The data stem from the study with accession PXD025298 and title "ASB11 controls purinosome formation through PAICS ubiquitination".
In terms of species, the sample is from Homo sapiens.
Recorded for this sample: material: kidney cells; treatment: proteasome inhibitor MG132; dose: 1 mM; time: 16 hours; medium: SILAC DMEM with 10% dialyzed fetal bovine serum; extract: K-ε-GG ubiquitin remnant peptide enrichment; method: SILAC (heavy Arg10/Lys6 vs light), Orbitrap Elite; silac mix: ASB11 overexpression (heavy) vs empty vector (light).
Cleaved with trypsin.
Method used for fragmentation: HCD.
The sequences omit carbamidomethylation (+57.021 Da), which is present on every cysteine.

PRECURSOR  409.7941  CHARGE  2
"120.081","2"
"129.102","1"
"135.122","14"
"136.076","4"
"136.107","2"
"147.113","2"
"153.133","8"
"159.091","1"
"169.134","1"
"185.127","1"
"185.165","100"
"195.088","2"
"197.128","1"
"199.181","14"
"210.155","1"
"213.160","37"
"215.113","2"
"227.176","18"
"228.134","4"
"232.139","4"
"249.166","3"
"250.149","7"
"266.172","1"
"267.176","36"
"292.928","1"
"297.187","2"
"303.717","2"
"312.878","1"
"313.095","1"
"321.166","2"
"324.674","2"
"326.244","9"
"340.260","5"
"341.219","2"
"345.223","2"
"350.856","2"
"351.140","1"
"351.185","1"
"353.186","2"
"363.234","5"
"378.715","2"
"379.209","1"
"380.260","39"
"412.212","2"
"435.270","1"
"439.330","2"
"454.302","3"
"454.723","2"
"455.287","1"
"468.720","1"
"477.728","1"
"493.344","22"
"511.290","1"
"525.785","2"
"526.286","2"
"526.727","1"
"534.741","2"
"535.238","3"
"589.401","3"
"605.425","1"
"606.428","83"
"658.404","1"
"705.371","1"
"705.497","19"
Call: LVLILNK[Label:13C(6)] (confidence 0.50); else LVILLNK[Label:13C(6)] (confidence 0.50)
I/L variants: identical fragment masses.
Explained peaks under the best match: 185.17 (a2); 606.43 (y5); 380.26 (y3); 213.16 (b2); 267.18 (y2); 493.34 (y4); 705.50 (y6); 227.18 (LI internal); 199.18 (LI-CO internal); 135.12 (y1-H2O); 326.24 (b3); 153.13 (y1); 250.15 (y2-NH3); 340.26 (LIL internal); 363.23 (y3-NH3); 228.13 (LN internal); 454.30 (LILN internal); 249.17 (y2-H2O); 589.40 (y5-NH3); 341.22 (ILN internal); 136.11 (y1-NH3); 303.72 (y5++); 439.33 (b4)